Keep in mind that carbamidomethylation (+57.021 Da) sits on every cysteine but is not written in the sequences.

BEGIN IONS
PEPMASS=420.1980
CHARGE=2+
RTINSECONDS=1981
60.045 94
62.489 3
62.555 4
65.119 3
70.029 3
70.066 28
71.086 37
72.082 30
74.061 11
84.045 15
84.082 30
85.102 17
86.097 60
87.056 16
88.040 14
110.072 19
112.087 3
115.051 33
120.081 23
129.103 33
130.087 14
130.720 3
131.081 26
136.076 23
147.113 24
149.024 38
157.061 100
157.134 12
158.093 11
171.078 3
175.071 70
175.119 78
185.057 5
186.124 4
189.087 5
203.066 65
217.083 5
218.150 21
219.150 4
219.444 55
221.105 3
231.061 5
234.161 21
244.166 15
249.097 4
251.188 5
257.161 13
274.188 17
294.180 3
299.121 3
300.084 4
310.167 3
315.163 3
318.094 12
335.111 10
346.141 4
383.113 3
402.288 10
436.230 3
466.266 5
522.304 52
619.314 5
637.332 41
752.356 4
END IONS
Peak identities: 175.119 -> y1 +R, 274.188 -> y2 +V, 522.304 -> y4 +TF, 637.332 -> y5 +D, 752.356 -> y6 +D, 203.066 -> b2 +SD, 318.094 -> b3 +D, 158.093 -> y1-NH3, 257.161 -> y2-NH3, 310.167 -> y5-H2O^2, 185.057 -> b2-H2O, 300.084 -> b3-H2O, 60.045 -> a1, 175.071 -> a2, 189.087 -> int(DT-CO), 217.083 -> int(DT), 231.061 -> int(DD), 72.082 -> imm V, 74.061 -> imm T, 88.040 -> imm D, 112.087 -> imm R-NH3, 120.081 -> imm F
Proposed peptide: SDDTFVR
Reliability: 99%
Formula: C35H54N10O14
Share of listed intensity explained: 44%
Cleavages seen: 5 of 6
Residues the ladder does not order: T4-F5

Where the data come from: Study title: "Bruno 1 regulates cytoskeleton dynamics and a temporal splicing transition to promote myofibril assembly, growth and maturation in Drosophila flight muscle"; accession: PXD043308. The sample was sourced from Drosophila melanogaster. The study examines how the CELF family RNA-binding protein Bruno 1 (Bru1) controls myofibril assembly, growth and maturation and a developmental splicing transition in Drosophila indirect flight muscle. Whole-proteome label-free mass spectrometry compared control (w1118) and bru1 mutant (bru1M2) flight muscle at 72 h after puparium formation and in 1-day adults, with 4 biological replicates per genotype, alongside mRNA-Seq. Sample conditions: material: flight muscle. Protease used: trypsin. Instrument = Q Exactive HF; fragmentation = HCD.